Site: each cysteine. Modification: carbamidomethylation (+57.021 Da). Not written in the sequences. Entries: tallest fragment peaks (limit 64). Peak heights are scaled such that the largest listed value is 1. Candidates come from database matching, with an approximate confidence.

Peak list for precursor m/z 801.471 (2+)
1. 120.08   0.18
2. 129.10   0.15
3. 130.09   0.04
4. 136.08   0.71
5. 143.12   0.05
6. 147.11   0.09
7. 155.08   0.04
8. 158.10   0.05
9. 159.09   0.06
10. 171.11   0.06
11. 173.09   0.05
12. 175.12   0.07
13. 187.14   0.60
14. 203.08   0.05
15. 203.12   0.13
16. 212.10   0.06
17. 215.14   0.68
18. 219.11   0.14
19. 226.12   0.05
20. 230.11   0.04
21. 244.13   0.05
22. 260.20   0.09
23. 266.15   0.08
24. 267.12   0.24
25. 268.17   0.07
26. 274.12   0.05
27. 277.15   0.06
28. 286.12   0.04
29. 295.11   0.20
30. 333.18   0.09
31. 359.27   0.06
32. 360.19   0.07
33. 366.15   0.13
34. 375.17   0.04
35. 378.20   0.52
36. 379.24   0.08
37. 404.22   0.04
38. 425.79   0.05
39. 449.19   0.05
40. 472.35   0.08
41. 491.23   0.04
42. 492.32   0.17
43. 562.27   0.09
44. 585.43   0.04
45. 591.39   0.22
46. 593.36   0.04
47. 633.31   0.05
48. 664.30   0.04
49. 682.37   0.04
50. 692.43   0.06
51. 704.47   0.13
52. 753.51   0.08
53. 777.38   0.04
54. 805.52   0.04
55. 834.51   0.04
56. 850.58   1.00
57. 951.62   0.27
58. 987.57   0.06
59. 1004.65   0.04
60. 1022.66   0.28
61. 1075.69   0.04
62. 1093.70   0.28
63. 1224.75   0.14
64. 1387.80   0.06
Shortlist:
* TLYMAATPPALLVLK (confident)
Modifications: none
Chemical formula: C76H128N16O19S
Calculated mass: 1600.9262 Da
Matched intensity: 80%
Cleavages seen: 11 of 14
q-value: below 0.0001
Source protein: Putative DNA-binding domain-containing protein (MXAN_4954, Q1D2L3)
Protein's organism: Myxococcus xanthus
Order not fixed by the main ion series: T1-L2, P8-A10
Labelled peaks: y_8 at 850.58, imm. Y at 136.08, b_2 at 215.14, a_2 at 187.14, b_3 at 378.20, y_11 at 1093.70, y_10 at 1022.66, y_9 at 951.62, int(YM-28) at 267.12, int(PPALLV) at 591.39, int(YM) at 295.11, int(PPALL) at 492.32, y_1-18 at 129.10, y_12 at 1224.75, int(YMA) at 366.15, y_1 at 147.11, b_5-18 at 562.27, y_2 at 260.20, int(PPAL) at 379.24, y_4 at 472.35, int(PPA) at 266.15, b_3-18 at 360.19, int(LY) at 277.15, y_3 at 359.27, y_13 at 1387.80, b_6-18 at 633.31, int(AT) at 173.09, int(MAA) at 274.12, int(AAT) at 244.13, int(AAT-18) at 226.12, y_8^2 at 425.79, int(MA) at 203.08, y_1-17 at 130.09, y_11-18 at 1075.69, int(MAAT) at 375.17, b_4-18 at 491.23, int(AT-18) at 155.08, y_5 at 585.43, y_10-18 at 1004.65

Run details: Species: Myxococcus xanthus DK 1622. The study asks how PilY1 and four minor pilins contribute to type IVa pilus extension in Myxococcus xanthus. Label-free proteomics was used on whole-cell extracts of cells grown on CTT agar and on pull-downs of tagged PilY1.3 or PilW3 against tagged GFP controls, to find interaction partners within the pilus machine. Experimental condition: strain: DK1622 derivative. The protease used was trypsin. Acquisition was done on Q Exactive.